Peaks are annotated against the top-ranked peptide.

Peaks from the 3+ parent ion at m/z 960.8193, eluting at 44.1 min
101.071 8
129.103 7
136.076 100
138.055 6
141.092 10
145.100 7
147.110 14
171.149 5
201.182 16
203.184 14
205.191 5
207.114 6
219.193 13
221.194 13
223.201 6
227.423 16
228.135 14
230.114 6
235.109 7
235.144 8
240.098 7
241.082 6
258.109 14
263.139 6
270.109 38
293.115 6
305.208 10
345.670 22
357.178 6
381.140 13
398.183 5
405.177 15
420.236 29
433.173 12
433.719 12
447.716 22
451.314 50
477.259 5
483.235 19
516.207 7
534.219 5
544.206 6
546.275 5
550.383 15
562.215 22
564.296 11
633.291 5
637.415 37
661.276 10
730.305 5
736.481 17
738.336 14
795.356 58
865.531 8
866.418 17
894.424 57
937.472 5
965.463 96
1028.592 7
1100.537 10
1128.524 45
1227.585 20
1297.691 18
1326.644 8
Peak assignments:
ion	m/z
Q immonium	101.071
Y immonium	136.076
internal VQ	228.135
internal QE-CO	230.114
internal YV-CO	235.144
internal QE-H2O	240.098
internal QE	258.109
internal YV	263.139
internal PGD	270.109
whole tag	305.208
b1	420.236
y1	451.314
b2	477.259
b3-H2O	546.275
y2	550.383
internal PGDYE	562.215
b3	564.296
y3	637.415
internal PGDYEV	661.276
y4	736.481
b4	738.336
b5	795.356
y5	865.531
b6	894.424
a7	937.472
b7	965.463
y6	1028.592
b8	1128.524
b9	1227.585
y9	1297.691
b10	1326.644
Leading candidate: [+304.2054]-DGSC[+71.0371]GVAYVVQEPGDYEVSVK[+304.2054] (90%)
Calculated mass: 2879.4472 Da
Backbone bonds with an ion: 17 of 20
Source protein: Filamin A (FLNA, A0A452E7C9)
Position in protein: 2290-2310
Order not fixed by the main ion series: Q11-E12, P13-D15

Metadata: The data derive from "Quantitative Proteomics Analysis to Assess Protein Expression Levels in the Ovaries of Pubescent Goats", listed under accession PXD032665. The sample was obtained from Capra hircus. Proteins were proteolysed with trypsin. The instrument was Q Exactive HF.